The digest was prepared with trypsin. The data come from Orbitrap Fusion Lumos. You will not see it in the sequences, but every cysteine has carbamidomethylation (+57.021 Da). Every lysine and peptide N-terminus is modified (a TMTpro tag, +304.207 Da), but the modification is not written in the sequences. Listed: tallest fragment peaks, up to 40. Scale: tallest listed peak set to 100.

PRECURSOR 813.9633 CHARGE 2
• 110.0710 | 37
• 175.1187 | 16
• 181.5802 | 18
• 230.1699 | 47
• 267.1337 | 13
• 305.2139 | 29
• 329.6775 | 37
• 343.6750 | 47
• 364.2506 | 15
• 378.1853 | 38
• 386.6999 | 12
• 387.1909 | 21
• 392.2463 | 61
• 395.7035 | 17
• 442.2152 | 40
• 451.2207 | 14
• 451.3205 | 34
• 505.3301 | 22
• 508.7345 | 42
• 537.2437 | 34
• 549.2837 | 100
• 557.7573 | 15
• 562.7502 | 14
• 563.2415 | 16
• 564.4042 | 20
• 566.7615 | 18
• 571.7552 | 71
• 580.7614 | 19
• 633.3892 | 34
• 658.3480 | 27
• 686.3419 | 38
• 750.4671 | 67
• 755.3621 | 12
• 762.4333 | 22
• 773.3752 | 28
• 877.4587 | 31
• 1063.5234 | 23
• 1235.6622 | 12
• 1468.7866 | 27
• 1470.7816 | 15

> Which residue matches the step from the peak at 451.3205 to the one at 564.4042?
Gap: 113.0837 | Match: leucine or isoleucine (L/I) | Residue mass: 113.0841

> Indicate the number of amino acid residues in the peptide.
Its length is 9 residues.

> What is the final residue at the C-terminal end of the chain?
Lysine, symbol K.

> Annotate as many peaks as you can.
451.3205 = y1; 564.4042 = y2; 750.4671 = y4; 392.2463 = b1; 505.3301 = b2; 633.3892 = b3; 762.4333 = b4; 877.4587 = b5; 1063.5234 = b7; 364.2506 = a1; 305.2139 = whole tag

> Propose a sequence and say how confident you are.
SIQEN(deam)GELK 0.99

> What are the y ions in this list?
y1, y2 and y4.

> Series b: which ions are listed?
b1, b2, b3, b4, b5 and b7.

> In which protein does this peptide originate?
UDP-glucuronic acid decarboxylase 1 (Uxs1, Q91XL3), residues 42 to 50.